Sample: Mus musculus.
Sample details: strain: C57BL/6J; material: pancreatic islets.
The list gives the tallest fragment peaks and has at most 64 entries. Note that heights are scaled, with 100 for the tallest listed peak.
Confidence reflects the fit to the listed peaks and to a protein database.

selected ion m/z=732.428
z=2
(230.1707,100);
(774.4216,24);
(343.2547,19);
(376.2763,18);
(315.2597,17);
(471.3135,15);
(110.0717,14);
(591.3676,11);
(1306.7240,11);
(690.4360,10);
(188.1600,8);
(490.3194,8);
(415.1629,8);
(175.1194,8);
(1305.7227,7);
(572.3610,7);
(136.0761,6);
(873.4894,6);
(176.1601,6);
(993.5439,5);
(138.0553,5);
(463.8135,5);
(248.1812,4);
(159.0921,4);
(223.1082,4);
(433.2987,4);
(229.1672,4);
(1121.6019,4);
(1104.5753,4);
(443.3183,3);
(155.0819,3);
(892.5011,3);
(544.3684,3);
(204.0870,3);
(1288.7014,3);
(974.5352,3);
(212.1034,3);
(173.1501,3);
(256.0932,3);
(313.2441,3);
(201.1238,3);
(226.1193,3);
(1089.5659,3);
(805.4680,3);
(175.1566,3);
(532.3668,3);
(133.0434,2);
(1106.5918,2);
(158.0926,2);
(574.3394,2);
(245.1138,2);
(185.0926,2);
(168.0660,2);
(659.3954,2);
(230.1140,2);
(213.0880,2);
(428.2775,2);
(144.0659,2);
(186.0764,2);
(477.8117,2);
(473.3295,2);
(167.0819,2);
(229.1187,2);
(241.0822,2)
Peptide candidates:
  (+229.16)-IQTSN(+0.98)VTNK(+229.16)	0.99
Modifications: a TMT 6/10/11-plex tag on the N-terminus, deamidation on N5 and a TMT 6/10/11-plex tag on K9
Theoretical neutral mass: 1462.8397 Da
Matched intensity: 62%
Bond coverage: 8 of 8
Precursor neutral mass: 1462.841 Da
Assignments:
376.28	y1
490.32	y2
591.37	y3
690.44	y4
805.47	y5
892.50	y6
993.54	y7
1121.60	y8
343.25	b1
471.31	b2
572.36	b3
659.40	b4
774.42	b5
873.49	b6
974.54	b7
574.34	y3-NH3
1104.58	y8-NH3
315.26	a1
443.32	a2
544.37	a3
230.17	intact tag